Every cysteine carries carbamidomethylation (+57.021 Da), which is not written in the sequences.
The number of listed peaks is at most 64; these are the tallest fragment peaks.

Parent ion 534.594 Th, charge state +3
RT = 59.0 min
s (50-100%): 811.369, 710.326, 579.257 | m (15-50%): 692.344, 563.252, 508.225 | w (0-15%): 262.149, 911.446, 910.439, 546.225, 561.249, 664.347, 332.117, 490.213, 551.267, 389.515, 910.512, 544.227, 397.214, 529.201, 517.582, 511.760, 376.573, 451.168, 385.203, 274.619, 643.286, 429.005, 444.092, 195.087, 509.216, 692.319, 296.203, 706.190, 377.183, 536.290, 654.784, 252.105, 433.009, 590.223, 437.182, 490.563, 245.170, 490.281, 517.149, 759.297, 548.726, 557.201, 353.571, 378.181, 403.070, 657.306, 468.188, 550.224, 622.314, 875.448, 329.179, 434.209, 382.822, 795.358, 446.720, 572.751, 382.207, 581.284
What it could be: {"GHGAGGAAIVTFWDSR": 0.99}
PTMs: none | Elemental formula: C71H104N22O21 | Monoisotopic mass: 1600.7746 Da | Backbone bonds with an ion: 11 of 15 | Source protein: Alpha-amylase (amy2a, A0A8C9YQW6) | Measured neutral mass: 1600.760 Da | Order taken from the database: G1-H2, A4-G6, S15-R16
What each peak is:
195.087 b2
252.105 b3
262.149 y2
377.183 y3
437.182 b6
446.720 y7-18(2+)
490.213 b7-18
508.225 b7
546.225 y4-17
550.224 TFWD internal
551.267 a8
561.249 b8-18
563.252 y4
579.257 b8
664.347 a9
692.319 y5-18
692.344 b9
710.326 y5
811.369 y6
910.439 y7
911.446 y7 iso1

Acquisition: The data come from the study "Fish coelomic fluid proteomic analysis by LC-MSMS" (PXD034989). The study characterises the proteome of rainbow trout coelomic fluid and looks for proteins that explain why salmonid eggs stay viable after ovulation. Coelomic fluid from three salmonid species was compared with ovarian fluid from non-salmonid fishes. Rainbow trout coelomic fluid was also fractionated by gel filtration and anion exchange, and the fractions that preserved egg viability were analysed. The digest was prepared with trypsin. MS/MS acquired on timsTOF Pro.